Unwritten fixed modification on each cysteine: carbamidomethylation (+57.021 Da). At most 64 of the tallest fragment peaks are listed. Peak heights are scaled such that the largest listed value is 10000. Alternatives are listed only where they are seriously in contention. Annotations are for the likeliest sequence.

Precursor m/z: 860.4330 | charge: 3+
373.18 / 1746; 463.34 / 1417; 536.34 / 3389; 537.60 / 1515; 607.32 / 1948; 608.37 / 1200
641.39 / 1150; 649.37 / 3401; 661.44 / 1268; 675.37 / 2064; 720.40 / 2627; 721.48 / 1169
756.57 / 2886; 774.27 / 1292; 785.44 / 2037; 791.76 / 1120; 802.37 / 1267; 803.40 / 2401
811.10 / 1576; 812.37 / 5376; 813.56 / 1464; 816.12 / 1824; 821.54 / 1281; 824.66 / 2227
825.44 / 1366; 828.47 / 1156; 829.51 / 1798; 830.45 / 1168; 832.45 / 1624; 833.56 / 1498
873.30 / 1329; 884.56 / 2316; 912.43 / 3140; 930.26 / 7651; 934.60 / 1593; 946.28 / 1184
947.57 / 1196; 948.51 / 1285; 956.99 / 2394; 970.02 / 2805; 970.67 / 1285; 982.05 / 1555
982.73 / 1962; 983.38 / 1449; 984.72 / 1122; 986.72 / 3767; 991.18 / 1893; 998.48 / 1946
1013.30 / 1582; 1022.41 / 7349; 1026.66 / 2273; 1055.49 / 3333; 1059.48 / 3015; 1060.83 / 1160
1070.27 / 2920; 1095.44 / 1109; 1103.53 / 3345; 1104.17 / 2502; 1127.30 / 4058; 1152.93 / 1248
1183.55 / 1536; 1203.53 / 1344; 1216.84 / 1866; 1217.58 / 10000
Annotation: 463.34 y4, 649.37 y5, 812.37 y6, 998.48 y7, 1055.49 y8, 1183.55 y9, 912.43 y15(2+), 970.02 y16(2+), 1026.66 y17(2+), 1070.27 y18(2+), 756.57 b7, 791.76 b15(2+), 884.56 b16(2+), 1059.48 b18(2+), 1217.58 b21(2+), 934.60 b9-18, 641.39 b6 or b12(2+), 813.56 y6 iso1
Hits:
  TLILSLDPVTVEDQGWYWCGVK: 0.99
Modified residues: only the fixed ones
Calculated mass: 2578.2778 Da
Precursor error: -0.2 ppm
Intensity explained: 36%
Bonds covered: 11 of 21
Neutral mass: 2578.277 Da

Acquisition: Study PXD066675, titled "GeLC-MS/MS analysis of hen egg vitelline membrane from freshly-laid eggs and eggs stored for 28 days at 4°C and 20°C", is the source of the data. The sample was prepared from Gallus gallus. Peptides were produced with trypsin as the protease. Measured on LTQ Orbitrap Velos. Fragment masses are of low resolution, good to about 0.5 m/z.